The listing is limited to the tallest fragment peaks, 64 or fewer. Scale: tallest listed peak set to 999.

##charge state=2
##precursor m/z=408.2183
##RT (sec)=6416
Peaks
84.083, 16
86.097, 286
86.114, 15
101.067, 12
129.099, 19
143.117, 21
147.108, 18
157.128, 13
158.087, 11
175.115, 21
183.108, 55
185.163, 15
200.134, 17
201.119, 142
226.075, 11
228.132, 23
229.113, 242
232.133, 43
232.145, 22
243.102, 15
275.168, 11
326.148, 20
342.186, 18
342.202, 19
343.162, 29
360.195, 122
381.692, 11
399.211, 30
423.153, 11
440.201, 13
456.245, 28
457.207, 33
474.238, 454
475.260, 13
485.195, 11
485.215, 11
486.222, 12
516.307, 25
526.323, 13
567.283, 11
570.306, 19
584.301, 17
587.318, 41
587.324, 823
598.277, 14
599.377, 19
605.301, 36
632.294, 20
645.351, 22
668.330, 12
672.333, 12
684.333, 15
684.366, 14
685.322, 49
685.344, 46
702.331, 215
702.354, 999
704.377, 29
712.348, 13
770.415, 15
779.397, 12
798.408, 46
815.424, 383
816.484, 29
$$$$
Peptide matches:
1. IDINQGR [firm]
Modified residues: none
Monoisotopic mass: 814.4297 Da
Precursor mass error: -9.4 ppm
Cleavages seen: 5 of 6
Observed mass: 814.422 Da
Order taken from the database: G6-R7
Identified fragments:
86.10 imm. L/I
228.13 internal IN
229.11 y4-NH3 2+
232.15 y2
342.19 y3-H2O
342.20 b3
343.16 y6-NH3 2+
360.20 y3
399.21 precursor-H2O 2+
456.25 b4
457.21 y4-NH3
474.24 y4
567.28 b5-NH3
570.31 y5-NH3
584.30 b5
587.32 y5
684.33 y6-H2O
685.32 y6-NH3
702.35 y6

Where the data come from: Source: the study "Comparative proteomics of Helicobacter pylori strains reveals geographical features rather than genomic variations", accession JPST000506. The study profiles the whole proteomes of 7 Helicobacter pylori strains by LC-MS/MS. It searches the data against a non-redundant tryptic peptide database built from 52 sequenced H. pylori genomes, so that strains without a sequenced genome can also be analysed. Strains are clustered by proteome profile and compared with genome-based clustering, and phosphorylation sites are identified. The sample: organism: Helicobacter pylori. enzyme=trypsin.